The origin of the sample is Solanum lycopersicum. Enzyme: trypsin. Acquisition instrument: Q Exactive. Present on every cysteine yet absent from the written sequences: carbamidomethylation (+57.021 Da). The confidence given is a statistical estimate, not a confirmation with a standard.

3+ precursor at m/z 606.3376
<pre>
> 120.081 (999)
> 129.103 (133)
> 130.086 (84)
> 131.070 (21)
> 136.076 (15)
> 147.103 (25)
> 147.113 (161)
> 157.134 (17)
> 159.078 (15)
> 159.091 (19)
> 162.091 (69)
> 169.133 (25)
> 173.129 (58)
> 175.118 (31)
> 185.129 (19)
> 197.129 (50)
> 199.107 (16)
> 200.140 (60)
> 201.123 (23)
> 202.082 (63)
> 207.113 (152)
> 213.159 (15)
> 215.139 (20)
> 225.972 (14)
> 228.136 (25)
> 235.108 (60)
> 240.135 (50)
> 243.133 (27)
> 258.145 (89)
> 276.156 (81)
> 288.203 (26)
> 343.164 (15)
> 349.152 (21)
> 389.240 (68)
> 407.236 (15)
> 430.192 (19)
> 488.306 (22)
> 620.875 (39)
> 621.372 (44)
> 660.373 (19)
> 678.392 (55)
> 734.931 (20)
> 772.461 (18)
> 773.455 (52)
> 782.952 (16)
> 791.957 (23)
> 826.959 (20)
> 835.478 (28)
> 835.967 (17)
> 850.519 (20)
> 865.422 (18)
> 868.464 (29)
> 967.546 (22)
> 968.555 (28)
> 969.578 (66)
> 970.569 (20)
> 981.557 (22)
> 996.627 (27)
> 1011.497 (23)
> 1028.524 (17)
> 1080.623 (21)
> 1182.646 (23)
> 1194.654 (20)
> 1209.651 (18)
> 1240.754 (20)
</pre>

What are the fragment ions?
mz,ion
120.08,F immonium
129.10,y1-H2O
130.09,y1-NH3
147.11,y1
169.13,internal-PV-CO
197.13,internal-PV
200.14,internal-NL-CO
202.08,internal-SN
207.11,a2
213.16,internal-VL
215.14,internal-LE-CO
228.14,internal-NL
235.11,b2
243.13,internal-LE
258.15,y2-H2O
276.16,y2
343.16,internal-NLD
349.15,b3
389.24,y3
430.19,internal-SNLD
488.31,y4
620.88,y11²⁺
621.37,y11²⁺ isotope
678.39,y12²⁺
734.93,y13²⁺
782.95,y14-H2O²⁺
791.96,y14²⁺
826.96,b15-H2O²⁺
835.48,y15²⁺
835.97,b15²⁺
996.63,y9
1240.75,y11

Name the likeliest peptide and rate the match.
#1 FSNLDMIGRPVVVLEK, probability 0.99

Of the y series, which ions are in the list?
y1, y2, y3, y4, y9, y11, y12, y13, y14 and y15.

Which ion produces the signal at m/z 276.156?
m/z: 276.156 | Ion: y2 | Description: the last 2 residues (EK), charge 1+